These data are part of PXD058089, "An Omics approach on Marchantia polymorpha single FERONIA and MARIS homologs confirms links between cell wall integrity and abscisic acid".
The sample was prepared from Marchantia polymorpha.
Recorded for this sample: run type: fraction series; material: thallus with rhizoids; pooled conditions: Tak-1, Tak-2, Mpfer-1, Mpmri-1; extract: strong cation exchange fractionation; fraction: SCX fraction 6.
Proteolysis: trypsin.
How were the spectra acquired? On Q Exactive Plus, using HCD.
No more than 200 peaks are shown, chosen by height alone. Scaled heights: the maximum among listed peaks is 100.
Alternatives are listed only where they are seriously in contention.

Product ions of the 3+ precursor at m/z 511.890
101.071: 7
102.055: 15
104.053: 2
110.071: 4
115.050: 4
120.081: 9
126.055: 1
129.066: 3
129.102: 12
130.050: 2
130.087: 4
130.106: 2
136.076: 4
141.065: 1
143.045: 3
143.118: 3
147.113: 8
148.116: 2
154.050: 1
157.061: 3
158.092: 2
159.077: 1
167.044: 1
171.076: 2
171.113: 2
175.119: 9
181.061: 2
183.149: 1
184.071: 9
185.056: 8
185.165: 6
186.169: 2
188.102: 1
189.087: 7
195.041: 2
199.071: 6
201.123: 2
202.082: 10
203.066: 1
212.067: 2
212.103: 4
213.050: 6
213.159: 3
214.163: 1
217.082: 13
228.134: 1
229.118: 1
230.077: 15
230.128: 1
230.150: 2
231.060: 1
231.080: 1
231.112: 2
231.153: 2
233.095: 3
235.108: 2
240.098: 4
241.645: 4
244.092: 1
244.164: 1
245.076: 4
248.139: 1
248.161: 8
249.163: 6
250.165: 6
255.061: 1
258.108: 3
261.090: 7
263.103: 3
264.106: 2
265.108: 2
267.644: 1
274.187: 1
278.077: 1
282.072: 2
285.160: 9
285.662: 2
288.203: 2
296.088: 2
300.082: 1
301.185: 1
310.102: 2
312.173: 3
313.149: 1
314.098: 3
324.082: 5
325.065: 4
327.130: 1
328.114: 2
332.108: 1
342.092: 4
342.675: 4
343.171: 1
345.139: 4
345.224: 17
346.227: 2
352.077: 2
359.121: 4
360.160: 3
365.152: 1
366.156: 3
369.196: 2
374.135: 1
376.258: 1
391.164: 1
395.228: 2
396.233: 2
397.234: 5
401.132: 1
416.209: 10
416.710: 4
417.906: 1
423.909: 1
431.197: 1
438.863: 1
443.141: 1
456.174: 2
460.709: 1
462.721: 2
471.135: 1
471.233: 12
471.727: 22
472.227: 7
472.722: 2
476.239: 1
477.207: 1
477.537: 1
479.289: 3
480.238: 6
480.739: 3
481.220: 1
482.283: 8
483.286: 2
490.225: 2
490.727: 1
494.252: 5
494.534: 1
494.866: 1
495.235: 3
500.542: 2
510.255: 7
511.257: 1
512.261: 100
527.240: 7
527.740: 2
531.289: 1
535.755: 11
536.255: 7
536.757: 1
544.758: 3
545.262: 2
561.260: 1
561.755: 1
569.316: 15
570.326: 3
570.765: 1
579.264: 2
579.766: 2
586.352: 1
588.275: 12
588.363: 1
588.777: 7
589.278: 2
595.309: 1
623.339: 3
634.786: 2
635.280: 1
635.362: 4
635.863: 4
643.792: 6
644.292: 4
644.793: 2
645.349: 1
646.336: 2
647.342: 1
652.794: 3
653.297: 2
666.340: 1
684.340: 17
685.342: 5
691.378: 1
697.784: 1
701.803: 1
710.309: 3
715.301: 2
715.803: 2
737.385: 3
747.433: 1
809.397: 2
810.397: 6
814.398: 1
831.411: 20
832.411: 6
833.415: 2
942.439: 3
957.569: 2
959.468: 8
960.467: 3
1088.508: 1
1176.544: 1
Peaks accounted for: y(1) +R 175.119, y(2) +L 288.203, y(3) +G 345.224, y(4) +H 482.283, y(4)^2 241.645, y(5) +S 569.316, y(5)^2 285.160, y(6) +D 684.340, y(6)^2 342.675, y(7) +F 831.411, y(7)^2 416.209, y(8) +Q 959.468, y(8)^2 480.238, y(9) +E 1088.508, y(9)^2 544.758, y(10)^2 +S 588.275, y(11)^2 +E 652.794, y(12)^2 +D 710.309, b(2) +ND 230.077, b(3) +E 359.121, y(1)-NH3 158.092, y(8)-NH3 942.439, y(8)-H2O^2 471.233, y(8)-NH3^2 471.727, y(9)-H2O^2 535.755, y(10)-H2O^2 579.264, y(10)-NH3^2 579.766, y(11)-H2O^2 643.792, y(12)-NH3^2 701.803, b(2)-H2O 212.067, b(2)-NH3 213.050, b(3)-NH3 342.092, a(2) 202.082, int GL-CO 143.118, int GL 171.113, int DS-H2O 185.056, int ES-CO 189.087, int ES-H2O 199.071, int DS 203.066, int ES 217.082, int FD-CO 235.108, int EQ-H2O 240.098, int DE 245.076, int EQ 258.108, int FD 263.103, int DES-H2O 314.098, int SEQ-H2O 327.130, int DES 332.108, int SEQ 345.139, int QFD 391.164, imm(Q) 101.071, imm(E) 102.055, imm(H) 110.071, imm(F) 120.081, y(5)^2 isotope 285.662, y(3) isotope 346.227, y(7)^2 isotope 416.710, y(8)-NH3^2 isotope 472.227, y(8)^2 isotope 480.739, y(4) isotope 483.286, y(9)-H2O^2 isotope 536.255, y(9)-H2O^2 2nd isotope 536.757, y(9)^2 isotope 545.262, y(10)^2 isotope 588.777, y(10)^2 2nd isotope 589.278, y(11)-H2O^2 isotope 644.292, y(11)-H2O^2 2nd isotope 644.793, y(11)^2 isotope 653.297, y(6) isotope 685.342, y(7) isotope 832.411, y(7) 2nd isotope 833.415, y(8) isotope 960.467
Peptide call: NDESEQFDSHGLR (confidence 99%)
Modifications: none
Molecular formula: C62H92N20O26
Calculated mass: 1532.6492 Da
Share of listed intensity explained: 51%
From protein: Uncharacterized protein (AXG93_673s1050, A0A176WI98)
Observed mass: 1532.648 Da